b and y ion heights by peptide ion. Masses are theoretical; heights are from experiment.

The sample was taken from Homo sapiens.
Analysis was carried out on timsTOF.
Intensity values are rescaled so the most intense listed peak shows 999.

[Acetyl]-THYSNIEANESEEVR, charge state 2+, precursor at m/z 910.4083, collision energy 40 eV
281.124 697 b2
531.220 440 b4
619.305 999 y5
645.263 834 b5
758.347 367 b6
1201.512 422 b10
1539.692 660 y13

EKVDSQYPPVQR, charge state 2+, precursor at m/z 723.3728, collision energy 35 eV
303.178 749 y2
357.213 999 b3
472.240 453 b4
499.299 593 y4
559.272 617 b5
596.352 609 y5
687.331 796 b6
759.415 211 y6
850.394 453 b7
887.473 570 y7
947.447 585 b8
974.505 289 y8
1089.532 741 y9
1143.568 788 b10
1188.601 484 y10

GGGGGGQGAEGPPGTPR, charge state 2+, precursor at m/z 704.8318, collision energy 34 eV
471.195 999 b7
527.294 259 y5
624.346 922 y6
681.368 567 y7
728.296 672 b10
785.317 423 b11
810.410 624 y8
882.370 471 b12
938.469 624 y10
1066.528 355 y11
1137.492 403 b15
1237.592 403 y14

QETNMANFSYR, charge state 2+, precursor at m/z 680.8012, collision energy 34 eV
258.108 319 b2
338.182 569 y2
359.156 537 b3
425.214 999 y3
572.283 422 y4
604.240 229 b5
675.277 352 b6
686.326 369 y5
757.363 123 y6
888.403 364 y7
1002.446 102 y8
1103.494 151 y9
1232.536 102 y10

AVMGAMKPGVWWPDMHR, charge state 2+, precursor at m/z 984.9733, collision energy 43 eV
430.212 518 b5
561.252 999 b6
841.377 226 y6
1128.569 270 b11
1280.599 401 y10
1408.694 277 y11

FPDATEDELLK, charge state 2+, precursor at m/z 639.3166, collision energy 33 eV
245.128 999 b2
360.155 244 b3
431.193 349 b4
502.324 343 y4
617.350 709 y5
746.393 192 y6
847.441 378 y7
905.352 192 b8
918.478 261 y8
1018.436 145 b9
1033.505 563 y9
1130.558 203 y10
1131.521 256 b10

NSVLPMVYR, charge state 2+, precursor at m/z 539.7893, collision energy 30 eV
301.151 136 b3
338.182 101 y2
414.235 119 b4
437.251 79 y3
511.287 130 b5
568.291 101 y4
642.328 97 b6
665.344 999 y5
741.396 88 b7
778.428 333 y6
877.496 96 y7
904.460 55 b8
964.528 118 y8

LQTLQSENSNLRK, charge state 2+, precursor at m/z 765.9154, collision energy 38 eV
242.150 999 b2
343.198 935 b3
456.282 312 b4
617.373 567 y5
731.416 951 y6
947.490 623 y8
1075.549 703 y9
1188.633 392 y10
1289.681 543 y11

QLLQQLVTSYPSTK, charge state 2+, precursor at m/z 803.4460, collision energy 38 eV
242.150 174 b2
248.160 172 y2
335.193 208 y3
355.234 409 b3
432.245 999 y4
483.293 375 b4
595.309 190 y5
611.351 442 b5
682.341 252 y6
724.435 323 b6
783.388 720 y7
823.504 234 b7
882.457 229 y8
924.551 133 b8
995.541 135 y9
1011.583 109 b9
1123.599 211 y10
1174.647 140 b10
1251.658 130 y11
1364.742 104 y12

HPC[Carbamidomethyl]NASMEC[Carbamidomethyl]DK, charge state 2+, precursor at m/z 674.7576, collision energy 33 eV
235.119 999 b2
422.170 789 y3
551.213 629 y4
580.230 609 b5
667.262 539 b6
682.253 519 y5
798.302 500 b7
927.345 280 b8
954.366 400 y8
1114.396 300 y9
1211.449 979 y10

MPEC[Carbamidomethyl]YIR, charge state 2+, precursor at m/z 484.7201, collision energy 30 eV
229.101 90 b2
288.203 99 y2
358.143 167 b3
451.266 110 y3
518.174 143 b4
611.297 335 y4
681.237 127 b5
740.340 735 y5
837.392 999 y6

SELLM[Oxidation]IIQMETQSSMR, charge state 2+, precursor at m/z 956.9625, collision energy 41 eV
330.166 999 b3
393.191 694 y3
443.250 361 b4
480.223 680 y4
590.285 482 b5
608.282 347 y5
703.370 369 b6
709.330 460 y6
816.454 567 b7
838.372 595 y7
944.512 680 b8
969.413 333 y8
1075.553 524 b9
1097.471 545 y9
1210.555 468 y10
1323.640 369 y11

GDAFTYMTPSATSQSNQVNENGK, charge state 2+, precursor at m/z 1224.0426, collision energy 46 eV
492.209 860 b5
655.272 541 b6
786.313 999 b7
788.390 569 y7
887.360 805 b8
1243.530 513 b12
1659.696 611 b16

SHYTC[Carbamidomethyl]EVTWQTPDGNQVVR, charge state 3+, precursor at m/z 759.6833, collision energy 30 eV
225.098 363 b2
389.645 574 b6^2
439.179 385 b7^2
442.733 430 y8^2
493.257 833 y9^2
501.314 524 y4
557.286 538 y10^2
582.743 291 b9^2
646.772 999 b10^2
649.240 336 b5
672.379 600 y6
697.296 412 b11^2
778.282 439 b6
787.406 269 y7
814.905 305 y14^2
877.351 300 b7
884.458 878 y8
978.399 206 b8
985.506 309 y9
1002.431 363 b17^2
1113.565 188 y10
1164.478 130 b9
1393.584 229 b11